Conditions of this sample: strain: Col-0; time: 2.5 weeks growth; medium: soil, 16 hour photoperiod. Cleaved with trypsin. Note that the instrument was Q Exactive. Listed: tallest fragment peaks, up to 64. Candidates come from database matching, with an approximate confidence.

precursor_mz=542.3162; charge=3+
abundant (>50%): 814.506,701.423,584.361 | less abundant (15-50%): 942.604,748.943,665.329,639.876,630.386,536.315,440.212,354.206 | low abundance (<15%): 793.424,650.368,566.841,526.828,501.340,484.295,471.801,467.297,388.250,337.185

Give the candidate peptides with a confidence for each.
QSLEPQKIAELVAAK
ID confidence: secure

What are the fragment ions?
440.212 b4-H2O, 467.297 internal PQKI, 471.801 y9^2+, 501.340 y5, 526.828 y10-H2O^2+, 536.315 prec-H2O^3+, 584.361 y11^2+, 630.386 y6, 639.876 y12-H2O^2+, 665.329 b6-H2O, 701.423 y7, 748.943 y14^2+, 793.424 b7-H2O, 814.506 y8, 942.604 y9

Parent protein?
Probable protein phosphatase 2C 62 (At4g33500, Q93V88), residues 664 to 678 (other genes whose proteins hold it: 2).

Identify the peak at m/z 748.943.
Ion y14^2+ is the peak at m/z 748.943: the last 14 residues (SLEPQKIAELVAAK), charge 2+.

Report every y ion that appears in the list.
y5, y6, y7, y8, y9, y11 and y14.

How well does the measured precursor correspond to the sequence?
Calculated m/z 542.3138 implies an error of +4.4 ppm.